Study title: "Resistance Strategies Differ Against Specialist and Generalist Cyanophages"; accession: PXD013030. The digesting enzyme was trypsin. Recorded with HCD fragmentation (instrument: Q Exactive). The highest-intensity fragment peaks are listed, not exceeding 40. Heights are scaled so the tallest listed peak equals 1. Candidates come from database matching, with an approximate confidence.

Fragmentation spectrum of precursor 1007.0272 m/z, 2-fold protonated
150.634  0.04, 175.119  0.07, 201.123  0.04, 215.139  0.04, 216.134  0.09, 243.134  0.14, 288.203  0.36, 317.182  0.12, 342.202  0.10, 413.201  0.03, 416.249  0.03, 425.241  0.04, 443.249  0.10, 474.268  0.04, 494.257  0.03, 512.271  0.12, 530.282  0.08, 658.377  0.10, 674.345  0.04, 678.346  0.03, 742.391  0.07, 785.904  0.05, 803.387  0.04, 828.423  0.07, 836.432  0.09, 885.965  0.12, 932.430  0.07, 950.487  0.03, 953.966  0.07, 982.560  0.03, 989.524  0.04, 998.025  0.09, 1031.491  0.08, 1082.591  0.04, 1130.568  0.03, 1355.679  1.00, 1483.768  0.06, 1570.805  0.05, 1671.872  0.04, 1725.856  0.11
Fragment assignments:
m/z 175.119: y1 +R
m/z 288.203: y2 +L
m/z 474.268: y4 +AD
m/z 674.345: y6 +AE
m/z 803.387: y7 +E
m/z 932.430: y8 +E
m/z 1031.491: y9 +V
m/z 1130.568: y10 +V
m/z 1355.679: y12 +PQ
m/z 678.346: y12 2+
m/z 1483.768: y13 +K
m/z 742.391: y13 2+
m/z 1570.805: y14 +S
m/z 785.904: y14 2+
m/z 836.432: y15 2+ +T
m/z 885.965: y16 2+ +V
m/z 950.487: y17 2+ +E
m/z 243.134: b2 +IE
m/z 342.202: b3 +V
m/z 443.249: b4 +T
m/z 530.282: b5 +S
m/z 658.377: b6 +K
m/z 982.560: b9 +PQV
m/z 1725.856: b16
m/z 425.241: b4-H2O
m/z 512.271: b5-H2O
m/z 215.139: a2
m/z 998.025: p-H2O 2+
m/z 201.123: internal-VT
m/z 216.134: internal-SK
m/z 317.182: internal-TSK
m/z 416.249: internal-VTSK
Top candidate: IEVTSKPQVVEEAEADLR [high, 99%]
PTMs: none | Formula: C86H145N23O32 | Share of listed intensity explained: 91% | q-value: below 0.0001 | Neutral mass: 2012.040 Da